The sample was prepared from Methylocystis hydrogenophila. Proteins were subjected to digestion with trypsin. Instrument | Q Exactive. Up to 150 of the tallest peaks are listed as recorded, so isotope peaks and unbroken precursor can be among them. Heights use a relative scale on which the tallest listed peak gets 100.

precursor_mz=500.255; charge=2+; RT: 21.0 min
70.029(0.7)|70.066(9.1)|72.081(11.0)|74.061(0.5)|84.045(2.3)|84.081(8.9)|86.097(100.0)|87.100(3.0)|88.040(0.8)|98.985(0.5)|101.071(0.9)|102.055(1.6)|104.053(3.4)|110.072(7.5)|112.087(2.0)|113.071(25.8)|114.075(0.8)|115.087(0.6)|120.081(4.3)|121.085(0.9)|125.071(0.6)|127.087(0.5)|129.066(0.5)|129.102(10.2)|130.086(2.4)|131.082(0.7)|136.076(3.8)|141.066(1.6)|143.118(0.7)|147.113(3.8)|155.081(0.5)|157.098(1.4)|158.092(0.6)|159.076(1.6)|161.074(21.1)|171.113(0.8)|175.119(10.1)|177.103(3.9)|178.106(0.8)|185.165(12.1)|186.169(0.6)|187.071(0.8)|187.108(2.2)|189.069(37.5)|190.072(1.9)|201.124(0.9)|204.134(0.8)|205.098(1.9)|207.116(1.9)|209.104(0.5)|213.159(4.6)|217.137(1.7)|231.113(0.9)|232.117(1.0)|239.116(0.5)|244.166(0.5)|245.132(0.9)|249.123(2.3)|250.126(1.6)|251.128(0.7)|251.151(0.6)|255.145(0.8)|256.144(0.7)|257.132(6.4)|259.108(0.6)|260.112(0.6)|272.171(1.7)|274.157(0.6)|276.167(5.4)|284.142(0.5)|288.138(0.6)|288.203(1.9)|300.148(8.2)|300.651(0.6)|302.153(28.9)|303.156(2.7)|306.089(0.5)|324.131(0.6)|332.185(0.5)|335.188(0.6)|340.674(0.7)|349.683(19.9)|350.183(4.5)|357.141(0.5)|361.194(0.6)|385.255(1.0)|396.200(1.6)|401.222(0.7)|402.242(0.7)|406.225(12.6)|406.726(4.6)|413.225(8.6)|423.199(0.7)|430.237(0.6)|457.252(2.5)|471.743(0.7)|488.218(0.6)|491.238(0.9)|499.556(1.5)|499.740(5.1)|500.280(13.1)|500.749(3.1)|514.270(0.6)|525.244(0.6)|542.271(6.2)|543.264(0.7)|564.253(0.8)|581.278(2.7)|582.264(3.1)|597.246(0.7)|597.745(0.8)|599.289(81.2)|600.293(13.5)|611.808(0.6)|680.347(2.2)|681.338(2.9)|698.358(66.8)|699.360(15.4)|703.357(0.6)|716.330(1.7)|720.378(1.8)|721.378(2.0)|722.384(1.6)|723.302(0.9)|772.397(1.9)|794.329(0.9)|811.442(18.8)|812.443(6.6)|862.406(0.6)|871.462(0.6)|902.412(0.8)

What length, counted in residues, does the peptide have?
9 residues.

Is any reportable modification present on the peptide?
No modifications to list.

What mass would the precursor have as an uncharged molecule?
The m/z less the proton mass (1.00728), all multiplied by 2, is 998.495 Da.

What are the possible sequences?
GMIVGEHTR - 99%

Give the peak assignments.
86.097,immonium L/I
599.289,y5
698.358,y6
189.069,b2
302.153,b3
161.074,a2
349.683,y6^2+
811.442,y7
699.360,y6 isotope
600.293,y5 isotope
406.225,y7^2+
185.165,internal IV-CO
72.081,immonium V
129.102,internal VG-CO
175.119,y1
413.225,y3
300.148,y5^2+
110.072,immonium H
812.443,y7 isotope
542.271,y4
276.167,y2
406.726,y7^2+ isotope
213.159,internal IV
350.183,y6^2+ isotope
104.053,immonium M
582.264,y5-NH3
87.100,immonium L/I isotope
681.338,y6-NH3
581.278,y5-H2O
303.156,b3 isotope
84.045,immonium E-H2O
680.347,y6-H2O
112.087,immonium R-NH3
190.072,b2 isotope
217.137,internal MI-CO
102.055,immonium E
159.076,internal GE-CO
396.200,y3-NH3
157.098,internal VG
245.132,internal MI
187.071,internal GE
401.222,b4
423.199,internal VGEH
471.743,y8^2+
340.674,y6-H2O^2+
324.131,internal GEH
186.169,internal IV-CO isotope
274.157,a3
158.092,y1-NH3
300.651,y5^2+ isotope
525.244,y4-NH3
284.142,b3-H2O
74.061,immonium T
239.116,internal HT

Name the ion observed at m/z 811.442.
Peak m/z 811.442 -> y7: the last 7 residues (IVGEHTR), charge 1+.

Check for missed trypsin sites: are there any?
None were missed.

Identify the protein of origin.
Large ribosomal subunit assembly factor BipA (typA, A0A9W6GXC1, Methylocystis echinoides), residues 519 to 527 (shared; other genes: 1).

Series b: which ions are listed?
b2, b3 and b4.